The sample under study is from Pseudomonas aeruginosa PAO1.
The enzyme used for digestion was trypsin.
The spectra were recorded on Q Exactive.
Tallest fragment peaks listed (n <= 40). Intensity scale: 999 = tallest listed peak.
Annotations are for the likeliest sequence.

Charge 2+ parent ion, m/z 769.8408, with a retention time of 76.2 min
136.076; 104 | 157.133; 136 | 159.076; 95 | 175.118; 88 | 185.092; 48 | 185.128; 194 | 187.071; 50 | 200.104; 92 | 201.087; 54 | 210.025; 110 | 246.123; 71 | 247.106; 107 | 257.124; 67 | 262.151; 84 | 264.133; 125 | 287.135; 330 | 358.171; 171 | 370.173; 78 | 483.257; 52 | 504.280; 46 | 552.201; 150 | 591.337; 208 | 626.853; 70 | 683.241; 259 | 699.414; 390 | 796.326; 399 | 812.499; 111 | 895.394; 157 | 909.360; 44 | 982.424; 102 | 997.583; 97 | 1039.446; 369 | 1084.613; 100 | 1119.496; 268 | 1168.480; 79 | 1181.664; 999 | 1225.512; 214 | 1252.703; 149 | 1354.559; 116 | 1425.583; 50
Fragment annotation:
175.12 y1
552.20 y4
683.24 y5
796.33 y6
895.39 y7
982.42 y8
1039.45 y9
1168.48 y10
1225.51 y11
1354.56 y12
1425.58 y13
185.13 b2
157.13 a2
Sequence: IAEGEGSVLMC[Carbamidomethyl]C[Carbamidomethyl]GR (99%)
Modified residues: carbamidomethylation on C11 and carbamidomethylation on C12
Molecular formula: C60H103N19O22S3
Mass error: -1.1 ppm
Matched intensity: 36%
Bond coverage: 11 of 13
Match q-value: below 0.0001
From protein: PvdL (pvdL, Q9I157)
Protein's organism: Pseudomonas aeruginosa
Measured neutral mass: 1537.667 Da
Order not fixed by the main ion series: C11-G13
Likely interfering peptide: SAQAPSGQLPVQISR, charge 2, m/z 769.92; its peaks: b2 159.08, y2 262.15, b3 287.14, b4 358.17, y6 699.41, y7 812.50, y9 997.58, y10 1084.61, y11 1181.66, y12 1252.70